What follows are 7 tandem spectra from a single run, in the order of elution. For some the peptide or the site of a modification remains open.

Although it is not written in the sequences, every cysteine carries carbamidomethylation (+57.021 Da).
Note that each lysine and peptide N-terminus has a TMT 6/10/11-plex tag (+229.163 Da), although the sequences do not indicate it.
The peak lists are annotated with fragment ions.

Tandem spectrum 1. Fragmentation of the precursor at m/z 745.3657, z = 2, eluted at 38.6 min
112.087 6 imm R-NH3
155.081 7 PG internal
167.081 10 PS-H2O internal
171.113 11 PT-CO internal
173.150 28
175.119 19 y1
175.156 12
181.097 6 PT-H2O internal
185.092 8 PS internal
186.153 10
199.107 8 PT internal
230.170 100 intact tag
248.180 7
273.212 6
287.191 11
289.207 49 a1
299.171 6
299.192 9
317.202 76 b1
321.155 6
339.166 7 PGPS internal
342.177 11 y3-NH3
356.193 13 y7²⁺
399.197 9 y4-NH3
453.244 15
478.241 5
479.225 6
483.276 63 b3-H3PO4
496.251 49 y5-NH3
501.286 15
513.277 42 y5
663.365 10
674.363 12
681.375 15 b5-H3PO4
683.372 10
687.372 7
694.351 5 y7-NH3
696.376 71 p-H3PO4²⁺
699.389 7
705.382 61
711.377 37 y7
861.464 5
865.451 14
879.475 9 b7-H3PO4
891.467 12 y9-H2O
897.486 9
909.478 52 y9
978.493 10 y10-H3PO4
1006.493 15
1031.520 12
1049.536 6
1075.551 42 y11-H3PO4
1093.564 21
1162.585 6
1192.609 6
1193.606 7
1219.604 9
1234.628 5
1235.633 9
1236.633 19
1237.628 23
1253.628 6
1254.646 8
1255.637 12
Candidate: SPS[Phospho]PTPTPGPSR - 0.80; or SPSPT[Phospho]PTPGPSR - 0.20
The fragments leave the site open.

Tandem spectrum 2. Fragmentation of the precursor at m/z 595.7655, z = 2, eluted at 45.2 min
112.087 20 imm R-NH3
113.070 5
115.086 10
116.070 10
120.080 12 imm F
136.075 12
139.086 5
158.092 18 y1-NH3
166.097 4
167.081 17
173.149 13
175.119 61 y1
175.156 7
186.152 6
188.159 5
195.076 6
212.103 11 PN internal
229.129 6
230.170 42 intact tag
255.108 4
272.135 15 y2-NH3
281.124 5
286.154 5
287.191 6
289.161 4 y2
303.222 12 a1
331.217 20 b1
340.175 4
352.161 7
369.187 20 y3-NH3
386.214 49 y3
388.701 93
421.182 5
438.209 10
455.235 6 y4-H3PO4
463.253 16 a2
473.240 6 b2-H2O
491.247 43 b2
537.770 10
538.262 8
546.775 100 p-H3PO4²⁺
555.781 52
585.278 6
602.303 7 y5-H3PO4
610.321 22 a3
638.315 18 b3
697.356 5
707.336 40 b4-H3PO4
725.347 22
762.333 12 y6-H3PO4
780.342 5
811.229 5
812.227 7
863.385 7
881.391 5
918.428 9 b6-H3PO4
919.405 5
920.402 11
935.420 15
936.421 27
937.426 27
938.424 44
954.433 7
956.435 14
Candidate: TCFS[Phospho]PNR - 0.99

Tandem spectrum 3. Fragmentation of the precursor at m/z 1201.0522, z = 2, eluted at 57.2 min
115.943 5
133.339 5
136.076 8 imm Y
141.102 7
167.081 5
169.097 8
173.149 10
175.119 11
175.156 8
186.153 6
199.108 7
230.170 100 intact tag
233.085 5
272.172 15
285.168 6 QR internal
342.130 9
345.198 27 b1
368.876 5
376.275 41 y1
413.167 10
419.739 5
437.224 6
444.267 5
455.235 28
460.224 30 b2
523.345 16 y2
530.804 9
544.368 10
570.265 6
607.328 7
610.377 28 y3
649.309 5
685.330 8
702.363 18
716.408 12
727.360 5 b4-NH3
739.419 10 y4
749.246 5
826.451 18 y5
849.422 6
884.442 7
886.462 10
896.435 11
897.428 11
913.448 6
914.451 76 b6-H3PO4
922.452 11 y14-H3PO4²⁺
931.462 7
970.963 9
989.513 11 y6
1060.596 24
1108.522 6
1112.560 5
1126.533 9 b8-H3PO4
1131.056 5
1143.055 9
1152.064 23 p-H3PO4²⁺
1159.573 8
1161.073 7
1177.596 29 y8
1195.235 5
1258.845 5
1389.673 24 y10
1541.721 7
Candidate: DDQRST[Phospho]PDSTYSESFK - 0.85; or DDQRS[Phospho]TPDSTYSESFK - 0.10
The fragments leave the site open.

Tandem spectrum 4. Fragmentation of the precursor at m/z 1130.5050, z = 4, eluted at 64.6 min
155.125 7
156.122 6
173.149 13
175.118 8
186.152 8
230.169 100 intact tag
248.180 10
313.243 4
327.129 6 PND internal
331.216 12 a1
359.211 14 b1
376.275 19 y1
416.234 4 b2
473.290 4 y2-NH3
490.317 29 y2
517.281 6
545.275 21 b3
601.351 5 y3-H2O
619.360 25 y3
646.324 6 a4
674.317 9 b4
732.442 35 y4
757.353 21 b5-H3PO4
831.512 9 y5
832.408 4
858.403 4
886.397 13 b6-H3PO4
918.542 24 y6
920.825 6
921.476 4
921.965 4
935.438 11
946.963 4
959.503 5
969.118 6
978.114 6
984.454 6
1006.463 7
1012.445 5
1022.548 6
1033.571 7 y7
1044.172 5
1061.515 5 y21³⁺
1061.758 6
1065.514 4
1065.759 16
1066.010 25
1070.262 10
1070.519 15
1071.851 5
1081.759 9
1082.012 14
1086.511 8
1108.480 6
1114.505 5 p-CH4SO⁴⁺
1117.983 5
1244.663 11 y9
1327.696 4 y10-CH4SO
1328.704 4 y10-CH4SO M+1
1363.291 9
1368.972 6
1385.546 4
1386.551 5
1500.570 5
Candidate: EGEET[Phospho]EGS[Phospho]EEDDKENDKTEEM[Oxidation]PNDSVLENK - 0.50; or EGEET[Phospho]EGSEEDDKENDKT[Phospho]EEM[Oxidation]PNDSVLENK - 0.25; or EGEETEGS[Phospho]EEDDKENDKT[Phospho]EEM[Oxidation]PNDSVLENK - 0.20
The fragments leave the site open.

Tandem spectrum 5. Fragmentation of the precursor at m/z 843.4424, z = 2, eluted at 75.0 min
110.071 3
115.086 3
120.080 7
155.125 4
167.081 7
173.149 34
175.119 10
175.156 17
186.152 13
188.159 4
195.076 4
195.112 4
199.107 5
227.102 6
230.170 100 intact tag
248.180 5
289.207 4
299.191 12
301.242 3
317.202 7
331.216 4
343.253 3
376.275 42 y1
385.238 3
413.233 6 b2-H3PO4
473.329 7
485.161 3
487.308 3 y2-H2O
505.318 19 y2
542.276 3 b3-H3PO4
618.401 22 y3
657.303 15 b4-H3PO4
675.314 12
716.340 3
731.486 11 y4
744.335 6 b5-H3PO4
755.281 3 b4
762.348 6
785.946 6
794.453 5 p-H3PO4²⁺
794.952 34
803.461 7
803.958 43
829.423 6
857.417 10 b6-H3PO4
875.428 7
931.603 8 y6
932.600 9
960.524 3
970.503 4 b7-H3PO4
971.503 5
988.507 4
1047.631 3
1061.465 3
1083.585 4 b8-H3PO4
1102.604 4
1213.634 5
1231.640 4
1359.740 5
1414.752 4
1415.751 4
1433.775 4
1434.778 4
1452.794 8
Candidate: S[Phospho]NEDSLILEK - 0.98

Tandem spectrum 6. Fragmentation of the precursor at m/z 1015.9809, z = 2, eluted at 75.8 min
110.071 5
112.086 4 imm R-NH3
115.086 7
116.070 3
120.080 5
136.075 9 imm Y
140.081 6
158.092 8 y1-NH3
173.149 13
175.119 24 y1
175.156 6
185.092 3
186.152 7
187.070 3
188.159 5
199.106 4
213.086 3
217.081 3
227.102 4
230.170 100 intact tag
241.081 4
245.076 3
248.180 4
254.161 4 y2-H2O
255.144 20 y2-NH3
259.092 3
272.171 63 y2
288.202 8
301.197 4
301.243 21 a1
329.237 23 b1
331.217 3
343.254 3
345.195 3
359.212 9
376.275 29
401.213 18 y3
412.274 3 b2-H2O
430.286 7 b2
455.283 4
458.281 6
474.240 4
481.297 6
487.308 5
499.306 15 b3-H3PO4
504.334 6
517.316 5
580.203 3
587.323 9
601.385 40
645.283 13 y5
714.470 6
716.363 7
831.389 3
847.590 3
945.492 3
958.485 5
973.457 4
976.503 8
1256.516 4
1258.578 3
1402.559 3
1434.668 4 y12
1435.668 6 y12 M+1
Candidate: VTS[Phospho]PTTYVLDEDEPR - 0.55; or VTSPT[Phospho]TYVLDEDEPR - 0.15; or VTSPTT[Phospho]YVLDEDEPR - 0.15; or VTSPTTY[Phospho]VLDEDEPR - 0.10
The fragments leave the site open.

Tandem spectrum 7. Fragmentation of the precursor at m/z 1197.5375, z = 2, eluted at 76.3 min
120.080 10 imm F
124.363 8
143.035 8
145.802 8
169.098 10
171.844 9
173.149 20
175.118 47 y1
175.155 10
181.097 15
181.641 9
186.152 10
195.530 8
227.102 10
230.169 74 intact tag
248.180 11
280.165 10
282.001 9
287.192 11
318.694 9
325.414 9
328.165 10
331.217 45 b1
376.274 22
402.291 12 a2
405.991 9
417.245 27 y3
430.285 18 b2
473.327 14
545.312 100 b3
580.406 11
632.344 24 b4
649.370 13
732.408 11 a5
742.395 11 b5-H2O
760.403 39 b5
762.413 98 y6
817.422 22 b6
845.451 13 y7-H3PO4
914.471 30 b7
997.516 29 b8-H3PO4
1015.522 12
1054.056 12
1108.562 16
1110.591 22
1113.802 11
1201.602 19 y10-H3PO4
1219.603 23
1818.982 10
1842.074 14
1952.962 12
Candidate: TVDSQGPT[Phospho]PVCT[Phospho]PTFLER - 0.99

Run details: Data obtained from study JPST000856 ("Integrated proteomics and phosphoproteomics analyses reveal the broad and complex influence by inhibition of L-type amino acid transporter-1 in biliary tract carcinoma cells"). The analysed material came from Homo sapiens. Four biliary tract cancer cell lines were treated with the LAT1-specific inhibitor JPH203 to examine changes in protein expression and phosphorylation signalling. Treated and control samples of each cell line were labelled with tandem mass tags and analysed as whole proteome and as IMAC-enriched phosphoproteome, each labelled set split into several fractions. Conditions of this sample: strain: HuCCT1; material: biliary tract cancer cells; extract: IMAC phosphopeptide enrichment. Digestion enzyme: trypsin. The instrument in this experiment was Q Exactive.